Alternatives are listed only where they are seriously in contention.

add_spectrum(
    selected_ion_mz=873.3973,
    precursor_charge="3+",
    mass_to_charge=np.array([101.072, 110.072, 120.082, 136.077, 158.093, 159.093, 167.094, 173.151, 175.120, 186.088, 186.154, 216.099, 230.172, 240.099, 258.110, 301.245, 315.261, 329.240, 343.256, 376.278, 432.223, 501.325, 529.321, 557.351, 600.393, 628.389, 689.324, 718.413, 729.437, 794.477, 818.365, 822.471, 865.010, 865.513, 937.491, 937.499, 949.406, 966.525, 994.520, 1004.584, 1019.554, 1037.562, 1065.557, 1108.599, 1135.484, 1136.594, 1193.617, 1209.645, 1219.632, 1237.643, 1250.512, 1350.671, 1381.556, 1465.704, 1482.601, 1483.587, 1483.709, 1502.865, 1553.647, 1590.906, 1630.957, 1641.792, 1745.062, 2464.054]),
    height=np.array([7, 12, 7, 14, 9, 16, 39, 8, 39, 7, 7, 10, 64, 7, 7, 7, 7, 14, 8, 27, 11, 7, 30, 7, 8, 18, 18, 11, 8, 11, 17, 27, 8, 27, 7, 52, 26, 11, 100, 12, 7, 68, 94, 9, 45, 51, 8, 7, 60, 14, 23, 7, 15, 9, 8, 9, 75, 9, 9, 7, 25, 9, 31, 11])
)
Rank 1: (tmt)-IGEVH(cam)DGAATMDWMEQEQER, tentative, 60%; or (tmt)-LGEVH(cam)DGAATMDWMEQEQER, speculative, 30%
Peak assignments for the first candidate: 175.120 (y1) | 432.223 (y3) | 689.324 (y5) | 818.365 (y6) | 949.406 (y7) | 1135.484 (y8) | 1250.512 (y9) | 1381.556 (y10) | 1482.601 (y11) | 1553.647 (y12) | 343.256 (b1) | 529.321 (b3) | 628.389 (b4) | 822.471 (b5) | 937.491 (b6) | 994.520 (b7) | 1065.557 (b8) | 1136.594 (b9) | 1237.643 (b10) | 1483.709 (b12) | 158.093 (y1-NH3) | 1219.632 (b10-H2O) | 1350.671 (b11-H2O) | 1465.704 (b12-H2O) | 315.261 (a1) | 501.325 (a3) | 600.393 (a4) | 794.477 (a5) | 966.525 (a7) | 1037.562 (a8) | 1108.599 (a9) | 1209.645 (a10) | 240.099 (EQ-H2O internal) | 258.110 (EQ internal) | 101.072 (Q immonium) | 110.072 (H immonium) | 159.093 (W immonium) | 230.172 (cleaved tag)

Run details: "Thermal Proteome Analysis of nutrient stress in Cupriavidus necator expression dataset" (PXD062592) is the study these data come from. The specimen is from Cupriavidus necator H16. Conditions of this sample: strain: H16; material: cells. Enzymatic digestion was performed using trypsin. Recorded on Q Exactive. Fragment m/z values are singly charged equivalents where a charge could be assigned, and as recorded otherwise.